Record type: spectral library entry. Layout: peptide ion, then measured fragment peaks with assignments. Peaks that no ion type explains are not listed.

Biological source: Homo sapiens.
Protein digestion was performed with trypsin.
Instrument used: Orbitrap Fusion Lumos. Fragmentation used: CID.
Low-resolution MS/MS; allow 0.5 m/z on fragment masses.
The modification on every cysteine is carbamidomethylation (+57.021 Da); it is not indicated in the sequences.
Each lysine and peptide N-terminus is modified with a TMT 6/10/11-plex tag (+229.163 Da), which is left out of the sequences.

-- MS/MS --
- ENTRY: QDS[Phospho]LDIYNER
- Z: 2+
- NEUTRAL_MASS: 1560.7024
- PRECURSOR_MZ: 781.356
     mass         I     label
   304.21        82        y2
   358.28        72        b1
   473.24       431        b2
   542.20       211  b3-H3PO4
   581.14       176        y4
   655.27       111  b4-H3PO4
   676.32        92    y5-H2O
   694.25      1000        y5
   695.23        60   y5 iso1
   770.21       678  b5-H3PO4
   772.37       414 prec-H2O++
   809.32        76        y6
   868.35       286        b5
   883.34       197  b6-H3PO4
   922.24       182        y7
   981.37        88        b6
   991.32       330  y8-H3PO4
  1046.37       108  b7-H3PO4
  1089.32       145        y8
  1106.47       163  y9-H3PO4
  1144.46        53        b7
  1289.59       124  b9-H3PO4
  1387.43        58        b9
Chance of being right: 99%